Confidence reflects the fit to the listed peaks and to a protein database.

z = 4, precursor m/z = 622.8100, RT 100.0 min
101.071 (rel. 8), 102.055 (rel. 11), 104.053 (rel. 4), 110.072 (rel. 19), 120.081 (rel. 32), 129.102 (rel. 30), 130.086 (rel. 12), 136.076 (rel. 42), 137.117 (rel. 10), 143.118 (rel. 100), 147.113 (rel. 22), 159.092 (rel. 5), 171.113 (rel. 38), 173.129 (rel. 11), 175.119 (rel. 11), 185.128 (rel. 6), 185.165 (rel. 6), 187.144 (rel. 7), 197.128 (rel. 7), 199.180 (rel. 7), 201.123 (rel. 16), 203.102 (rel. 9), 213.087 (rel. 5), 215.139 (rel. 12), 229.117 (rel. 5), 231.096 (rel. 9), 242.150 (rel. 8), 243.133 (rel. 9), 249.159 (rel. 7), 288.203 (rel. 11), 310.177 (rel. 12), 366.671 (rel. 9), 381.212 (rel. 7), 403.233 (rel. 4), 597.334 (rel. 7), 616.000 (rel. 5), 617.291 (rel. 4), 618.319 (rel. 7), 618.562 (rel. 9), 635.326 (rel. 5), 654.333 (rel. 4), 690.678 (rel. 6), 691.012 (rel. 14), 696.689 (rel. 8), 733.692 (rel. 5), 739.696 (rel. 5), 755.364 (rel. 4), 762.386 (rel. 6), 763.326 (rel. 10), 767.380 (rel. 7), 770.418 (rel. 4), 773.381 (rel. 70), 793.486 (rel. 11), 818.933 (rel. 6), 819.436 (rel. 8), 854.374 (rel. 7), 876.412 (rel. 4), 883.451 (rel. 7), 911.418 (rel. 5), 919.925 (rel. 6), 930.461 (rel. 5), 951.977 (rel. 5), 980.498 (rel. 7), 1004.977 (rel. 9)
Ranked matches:
  AVTEQGHELSNEERN[Deamidated]LLSVAYK (prob. 0.80)
  AVTEQGHELSN[Deamidated]EERNLLSVAYK (prob. 0.15)
Explained peaks (top candidate): immonium Q 101.071, immonium E 102.055, immonium H 110.072, y1-H2O 129.102, y1-NH3 130.086, immonium Y 136.076, a2 143.118, y1 147.113, b2 171.113, VT-CO internal 173.129, VT internal 201.123, TE-CO internal 203.102, TE-H2O internal 213.087, EL-CO internal 215.139, N[Deamidated]L internal 229.117, TE internal 231.096, EL internal 243.133, y2 310.177, y3 381.212, y10++ 597.334, precursor-H2O++++ 618.319, precursor-NH3++++ 618.562, y18+++ 696.689, y19+++ 739.696, y13++ 762.386, y20+++ 773.381, y7 793.486, y14++ 818.933, y14++ 13C 819.436, y15++ 883.451, y16++ 951.977, y17++ 980.498, b18++ 1004.977

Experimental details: Sample organism: Homo sapiens. The sample: material: prostate tissue, formalin-fixed paraffin-embedded; method: Super-SILAC spike-in standard, SAX fractionation, Q Exactive; extract: whole cell protein extract, FASP digest. Digestion of the proteins employed trypsin. Peptides were fragmented with HCD.